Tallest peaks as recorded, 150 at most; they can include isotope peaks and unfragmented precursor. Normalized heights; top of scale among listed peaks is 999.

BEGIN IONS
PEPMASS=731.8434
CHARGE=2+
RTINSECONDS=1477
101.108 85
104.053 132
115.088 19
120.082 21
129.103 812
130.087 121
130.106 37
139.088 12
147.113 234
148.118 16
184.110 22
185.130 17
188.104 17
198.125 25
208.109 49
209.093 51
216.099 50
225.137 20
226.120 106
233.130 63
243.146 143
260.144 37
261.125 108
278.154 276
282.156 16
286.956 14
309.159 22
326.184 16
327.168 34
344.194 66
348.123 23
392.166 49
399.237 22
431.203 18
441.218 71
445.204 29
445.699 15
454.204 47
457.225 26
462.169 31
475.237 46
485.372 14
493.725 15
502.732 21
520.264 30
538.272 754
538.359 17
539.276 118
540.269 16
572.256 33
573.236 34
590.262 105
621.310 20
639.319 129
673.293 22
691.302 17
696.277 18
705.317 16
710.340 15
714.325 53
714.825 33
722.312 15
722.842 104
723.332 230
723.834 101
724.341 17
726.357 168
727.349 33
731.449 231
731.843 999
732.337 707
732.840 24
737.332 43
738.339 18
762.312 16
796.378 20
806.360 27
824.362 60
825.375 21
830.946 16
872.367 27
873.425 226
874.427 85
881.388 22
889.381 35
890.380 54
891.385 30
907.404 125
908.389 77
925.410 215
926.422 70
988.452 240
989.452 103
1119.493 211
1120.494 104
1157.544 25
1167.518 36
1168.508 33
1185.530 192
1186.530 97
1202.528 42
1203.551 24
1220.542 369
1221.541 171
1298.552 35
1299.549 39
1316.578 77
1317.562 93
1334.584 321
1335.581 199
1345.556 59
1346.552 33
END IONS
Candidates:
#1 KNTMDFSTPYMK, 99%
Mods: none
Formula: C64H99N15O20S2
Calculated monoisotopic mass: 1461.6632 Da
Precursor mass error: +6.2 ppm
Intensity explained: 81%
Protein: Basic amino acid ABC transporter substrate-binding protein (C3Y92_06705, A0A4P6HIG6)
Position in protein: 96-107
Ions assigned: y1 (147.11), y2 (278.15), y3 (441.22), y4 (538.27), y5 (639.32), y6 (726.36), y7 (873.43), y8 (988.45), y9 (1119.49), y10 (1220.54), y11 (1334.58), b2 (243.15), b3 (344.19), b4 (475.24), b5 (590.26), b6 (737.33), b7 (824.36), b8 (925.41), b10 (1185.53), b11 (1316.58), y1-H2O (129.10), y1-NH3 (130.09), y2-H2O (260.14), y2-NH3 (261.13), y4-H2O (520.26), y5-H2O (621.31), y10-H2O (1202.53), y11-NH3 (1317.56), b2-H2O (225.14), b2-NH3 (226.12), b3-H2O (326.18), b3-NH3 (327.17), b4-H2O (457.23), b5-H2O (572.26), b5-NH3 (573.24), b7-H2O (806.36), b8-H2O (907.40), b8-NH3 (908.39), b8-H2O++ (454.20), b9-H2O++ (502.73), b10-H2O (1167.52), b11-H2O (1298.55), b11-NH3 (1299.55), a1 (101.11), precursor-H2O++ (722.84), precursor-NH3++ (723.33), precursor++ (731.84), internal-NT-CO (188.10), internal-NT (216.10), internal-TMD (348.12), internal-PYM (392.17), internal-NTMD (462.17), immonium M (104.05), immonium F (120.08), y1-H2O iso1 (130.11), y1 iso1 (148.12), y4 iso1 (539.28), precursor-NH3++ iso1 (723.83), precursor-NH3++ iso2 (724.34), b6 iso1 (738.34), y7 iso1 (874.43), b8 iso1 (926.42), y8 iso1 (989.45), y9 iso1 (1120.49), b10 iso1 (1186.53), y10 iso1 (1221.54), y11 iso1 (1335.58)

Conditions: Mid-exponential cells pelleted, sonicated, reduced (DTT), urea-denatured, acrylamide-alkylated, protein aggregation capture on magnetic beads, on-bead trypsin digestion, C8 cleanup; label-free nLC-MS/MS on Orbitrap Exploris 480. Conditions of this sample: material: cells; genotype: wild type; treatment: electron donor: methanol; dose: 20 mM; medium: sulfate basal medium with cobalt and vitamin B12; time: mid-exponential phase. The peptides come from proteins digested with trypsin. The spectra come from Orbitrap Exploris 480, and fragmentation was by HCD.